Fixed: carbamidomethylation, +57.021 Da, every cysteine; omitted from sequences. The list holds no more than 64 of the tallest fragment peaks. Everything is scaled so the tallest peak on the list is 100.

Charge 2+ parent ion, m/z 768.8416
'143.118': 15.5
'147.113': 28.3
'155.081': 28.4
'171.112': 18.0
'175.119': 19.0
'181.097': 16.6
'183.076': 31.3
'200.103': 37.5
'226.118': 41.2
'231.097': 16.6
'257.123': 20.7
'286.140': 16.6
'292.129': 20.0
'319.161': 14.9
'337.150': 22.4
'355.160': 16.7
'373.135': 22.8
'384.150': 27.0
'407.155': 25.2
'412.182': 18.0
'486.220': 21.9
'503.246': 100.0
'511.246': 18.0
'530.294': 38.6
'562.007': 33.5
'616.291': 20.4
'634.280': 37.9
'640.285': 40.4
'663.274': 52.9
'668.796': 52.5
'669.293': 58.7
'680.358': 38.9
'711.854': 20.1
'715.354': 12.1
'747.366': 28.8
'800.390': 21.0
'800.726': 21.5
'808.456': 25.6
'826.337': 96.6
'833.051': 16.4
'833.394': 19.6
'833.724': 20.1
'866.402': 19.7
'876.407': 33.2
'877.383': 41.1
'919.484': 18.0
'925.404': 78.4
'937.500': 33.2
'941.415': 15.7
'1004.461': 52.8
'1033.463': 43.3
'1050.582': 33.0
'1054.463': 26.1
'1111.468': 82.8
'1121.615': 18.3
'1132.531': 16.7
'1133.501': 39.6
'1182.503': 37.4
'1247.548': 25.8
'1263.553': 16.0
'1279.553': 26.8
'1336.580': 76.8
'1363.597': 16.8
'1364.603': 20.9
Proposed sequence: AQGPAGEVYCPSGDK selected as M+1 (90%)
Mods: only the fixed ones | Bond coverage: 11 of 14 | From protein: Interferon regulatory factor 2-binding protein 1 (IRF2BP1, Q8IU81) | Residues: 537-551 | Taxon: Homo sapiens | Measured neutral mass: 1535.669 Da (M+1 peak)
Peak identities: y1+ +K (147.11), y3+ +GD (319.16), y5+ +PS (503.25), y6+ +C (663.27), y7+ +Y (826.34), y8+ +V (925.40), y9+ +E (1054.46), y10+ +G (1111.47), y11+ +A (1182.50), y12+ +P (1279.55), y12++ (640.29), y13+ +G (1336.58), y13++ (668.80), b2+ +AQ (200.10), b3+ +G (257.12), y5-NH3+ (486.22), b2-NH3+ (183.08), b4-NH3+ (337.15), internal GP (155.08), internal GPA (226.12), internal GEV (286.14), internal PAGE (355.16), y13++ 13C (669.29)

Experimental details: Sample: Homo sapiens. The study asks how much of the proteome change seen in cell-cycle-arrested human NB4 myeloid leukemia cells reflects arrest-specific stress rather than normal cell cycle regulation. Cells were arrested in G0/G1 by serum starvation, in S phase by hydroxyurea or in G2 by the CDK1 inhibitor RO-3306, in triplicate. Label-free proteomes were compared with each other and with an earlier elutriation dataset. The sample: strain: NB4; material: cells; medium: RPMI-1640; method: label-free nanoLC-MS/MS, Q Exactive, Top10 HCD. Enzyme: trypsin. Acquired with HCD fragmentation.